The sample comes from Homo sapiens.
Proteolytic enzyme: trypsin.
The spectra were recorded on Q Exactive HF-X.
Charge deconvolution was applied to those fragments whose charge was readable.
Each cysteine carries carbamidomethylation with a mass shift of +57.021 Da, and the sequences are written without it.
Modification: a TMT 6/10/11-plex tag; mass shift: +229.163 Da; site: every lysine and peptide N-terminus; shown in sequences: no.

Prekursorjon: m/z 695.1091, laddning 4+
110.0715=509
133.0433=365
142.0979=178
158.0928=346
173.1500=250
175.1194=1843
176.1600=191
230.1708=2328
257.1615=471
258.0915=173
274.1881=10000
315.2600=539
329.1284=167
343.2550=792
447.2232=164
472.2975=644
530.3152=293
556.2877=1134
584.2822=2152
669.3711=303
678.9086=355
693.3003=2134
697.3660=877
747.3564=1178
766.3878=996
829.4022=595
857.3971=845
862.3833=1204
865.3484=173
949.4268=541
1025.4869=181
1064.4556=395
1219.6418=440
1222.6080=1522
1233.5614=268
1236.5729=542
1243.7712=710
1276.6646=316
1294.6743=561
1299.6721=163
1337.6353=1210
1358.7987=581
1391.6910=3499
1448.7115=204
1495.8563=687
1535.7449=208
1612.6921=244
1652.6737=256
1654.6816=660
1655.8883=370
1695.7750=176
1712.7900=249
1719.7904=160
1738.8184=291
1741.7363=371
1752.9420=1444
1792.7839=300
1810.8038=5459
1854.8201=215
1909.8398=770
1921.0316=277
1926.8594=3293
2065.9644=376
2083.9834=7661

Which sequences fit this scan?
1) CGHLCPAPCHDQALIKQTGR (0.99)

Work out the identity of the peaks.
230.1708 cleaved tag; 584.2822 b3; 175.1194 y1; 1752.9420 y13; 556.2877 a3; 697.3660 b4; 857.3971 b5; 1243.7712 y9; 1495.8563 y11; 829.4022 a5; 1358.7987 y10; 110.0715 imm H; 1655.8883 y12; 133.0433 imm C(cam); 158.0928 y1-NH3; 669.3711 a4; 1921.0316 y15; 1025.4869 b7; 447.2232 b2

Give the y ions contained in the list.
y1, y9, y10, y11, y12, y13 and y15.

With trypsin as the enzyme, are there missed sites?
1, namely after K16.

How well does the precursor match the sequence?
We calculate m/z 695.1095, so the error is -0.6 ppm.

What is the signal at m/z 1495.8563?
m/z 1495.8563 is y11: the last 11 residues (HDQALIKQTGR), charge 1+.